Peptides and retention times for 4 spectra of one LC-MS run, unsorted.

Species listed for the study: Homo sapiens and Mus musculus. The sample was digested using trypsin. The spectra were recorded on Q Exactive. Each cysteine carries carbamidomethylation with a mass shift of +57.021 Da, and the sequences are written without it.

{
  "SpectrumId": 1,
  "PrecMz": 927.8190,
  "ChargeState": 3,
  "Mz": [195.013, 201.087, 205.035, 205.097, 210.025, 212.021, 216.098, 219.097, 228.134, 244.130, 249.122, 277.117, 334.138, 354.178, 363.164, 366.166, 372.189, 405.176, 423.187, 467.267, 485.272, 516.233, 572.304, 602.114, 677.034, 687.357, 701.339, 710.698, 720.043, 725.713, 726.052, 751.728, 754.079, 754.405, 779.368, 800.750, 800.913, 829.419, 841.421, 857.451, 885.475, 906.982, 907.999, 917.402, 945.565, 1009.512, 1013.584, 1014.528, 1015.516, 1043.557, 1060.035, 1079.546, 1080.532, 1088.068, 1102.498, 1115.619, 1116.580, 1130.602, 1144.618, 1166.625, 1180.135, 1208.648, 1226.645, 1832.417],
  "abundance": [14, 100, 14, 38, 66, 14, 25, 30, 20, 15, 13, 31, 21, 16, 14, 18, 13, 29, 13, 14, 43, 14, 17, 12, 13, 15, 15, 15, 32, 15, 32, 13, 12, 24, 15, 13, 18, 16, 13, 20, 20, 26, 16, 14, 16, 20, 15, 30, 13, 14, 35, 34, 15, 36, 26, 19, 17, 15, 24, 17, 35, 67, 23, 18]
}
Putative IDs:
- ADGKISEQSDAKLKEIVTNFLAGFEA	near certain
Fragment annotation:
201.087	y2-H2O
205.097	internal-GF
216.098	a3
219.097	y2
249.122	internal-FE-CO
277.117	internal-FE
334.138	internal-GFE
354.178	b4-H2O
363.164	internal-TNF
366.166	y3
372.189	b4
405.176	y4-H2O
423.187	y4
467.267	b5-H2O
485.272	b5
516.233	b10 2+
572.304	b6
701.339	b7
800.913	b15 2+
829.419	b8
857.451	b16 2+
906.982	b17 2+
1014.528	b19 2+
1079.546	b20-NH3 2+
1088.068	b20 2+
1102.498	b11
1144.618	b21 2+
1180.135	b22 2+
1208.648	b23 2+
RT: 141.3 min

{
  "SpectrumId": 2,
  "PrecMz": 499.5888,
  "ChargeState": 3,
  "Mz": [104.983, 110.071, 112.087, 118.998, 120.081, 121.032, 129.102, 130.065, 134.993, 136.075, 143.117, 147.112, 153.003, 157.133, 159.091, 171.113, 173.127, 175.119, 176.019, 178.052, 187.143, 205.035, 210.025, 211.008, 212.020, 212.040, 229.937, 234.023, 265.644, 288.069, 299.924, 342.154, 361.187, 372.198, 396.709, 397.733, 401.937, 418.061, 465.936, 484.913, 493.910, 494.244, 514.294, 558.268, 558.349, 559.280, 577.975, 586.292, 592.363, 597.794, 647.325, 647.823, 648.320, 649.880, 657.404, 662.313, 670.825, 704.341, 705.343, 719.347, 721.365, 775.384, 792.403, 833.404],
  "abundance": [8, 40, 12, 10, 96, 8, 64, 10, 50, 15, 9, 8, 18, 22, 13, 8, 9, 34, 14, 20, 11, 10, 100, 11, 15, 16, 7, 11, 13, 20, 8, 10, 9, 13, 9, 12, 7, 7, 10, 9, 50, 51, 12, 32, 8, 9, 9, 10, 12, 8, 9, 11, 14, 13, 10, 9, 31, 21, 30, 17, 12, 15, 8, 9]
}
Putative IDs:
- RGGTWFAGFGRER	near certain
Fragment annotation:
112.087	immonium R-NH3
120.081	immonium F
159.091	immonium W
175.119	y1
361.187	y6 2+
372.198	b4
396.709	y7 2+
493.910	precursor-NH3 3+
494.244	precursor-NH3 3+ iso1
558.268	b5
647.325	y5-NH3
662.313	y12-NH3 2+
670.825	y12 2+
704.341	y6-NH3
705.343	b6
721.365	y6
775.384	y7-NH3
792.403	y7
833.404	b8
RT: 93.2 min

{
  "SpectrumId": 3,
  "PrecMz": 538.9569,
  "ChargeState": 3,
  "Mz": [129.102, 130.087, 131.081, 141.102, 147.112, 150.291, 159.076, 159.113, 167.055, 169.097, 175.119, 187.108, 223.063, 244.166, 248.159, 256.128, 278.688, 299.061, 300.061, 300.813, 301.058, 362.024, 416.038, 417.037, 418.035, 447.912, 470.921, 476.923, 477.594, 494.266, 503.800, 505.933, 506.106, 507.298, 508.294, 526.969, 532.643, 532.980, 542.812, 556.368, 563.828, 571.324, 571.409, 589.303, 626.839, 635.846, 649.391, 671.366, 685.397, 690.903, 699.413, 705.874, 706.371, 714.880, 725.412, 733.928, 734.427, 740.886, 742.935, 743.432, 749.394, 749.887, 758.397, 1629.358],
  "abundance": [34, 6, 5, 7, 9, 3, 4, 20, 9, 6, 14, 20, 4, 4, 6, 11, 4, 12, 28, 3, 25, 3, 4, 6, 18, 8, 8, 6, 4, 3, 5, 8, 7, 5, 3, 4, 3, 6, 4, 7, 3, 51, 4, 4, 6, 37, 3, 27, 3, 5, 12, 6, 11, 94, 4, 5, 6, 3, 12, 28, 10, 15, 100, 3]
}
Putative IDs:
- VSSAEGAAKEEPKRR	near certain
Fragment annotation:
131.081	internal-SA-CO
159.076	internal-SA
159.113	a2
169.097	b2-H2O
175.119	y1
187.108	b2
256.128	b3-H2O
278.688	y4 2+
447.912	y12 3+
476.923	y13 3+
505.933	y14 3+
507.298	y8 2+
542.812	y9 2+
556.368	y4
571.324	y10 2+
626.839	y11-H2O 2+
635.846	y11 2+
671.366	y12 2+
705.874	y13-H2O 2+
706.371	y13-NH3 2+
714.880	y13 2+
749.394	y14-H2O 2+
749.887	y14-NH3 2+
758.397	y14 2+
RT: 22.3 min

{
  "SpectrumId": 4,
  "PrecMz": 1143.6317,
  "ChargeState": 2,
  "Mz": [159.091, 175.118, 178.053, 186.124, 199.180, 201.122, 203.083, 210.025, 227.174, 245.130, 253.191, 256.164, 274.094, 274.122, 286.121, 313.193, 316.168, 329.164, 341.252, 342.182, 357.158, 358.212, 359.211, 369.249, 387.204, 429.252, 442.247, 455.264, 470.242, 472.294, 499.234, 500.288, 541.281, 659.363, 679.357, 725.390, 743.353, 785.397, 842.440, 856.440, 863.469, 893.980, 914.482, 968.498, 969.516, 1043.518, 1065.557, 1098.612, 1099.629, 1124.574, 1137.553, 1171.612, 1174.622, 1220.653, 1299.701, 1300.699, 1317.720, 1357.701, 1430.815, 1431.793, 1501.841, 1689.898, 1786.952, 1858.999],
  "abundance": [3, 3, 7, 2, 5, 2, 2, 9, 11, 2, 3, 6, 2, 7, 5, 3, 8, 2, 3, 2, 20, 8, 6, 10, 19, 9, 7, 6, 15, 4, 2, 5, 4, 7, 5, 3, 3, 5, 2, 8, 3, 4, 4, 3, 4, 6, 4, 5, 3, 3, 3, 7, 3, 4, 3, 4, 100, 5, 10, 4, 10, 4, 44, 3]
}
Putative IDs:
- ILMAAPGMAIPPFIMNTLEKK	very likely
Fragment annotation:
199.180	a2
203.083	internal-MA
227.174	b2
245.130	internal-LM
274.122	internal-MAA
286.121	internal-PGM
316.168	internal-LMA
342.182	internal-PPF
357.158	internal-APGM
358.212	b3
387.204	internal-LMAA
429.252	b4
455.264	internal-IPPF
470.242	internal-PGMAI
472.294	a5
500.288	b5
659.363	y11 2+
785.397	b8
856.440	b9
863.469	y7
893.980	y16 2+
969.516	b10
1299.701	y11-H2O
1300.699	y11-NH3
1317.720	y11
1430.815	y12
1501.841	y13
1689.898	y15
1786.952	y16
RT: 137.3 min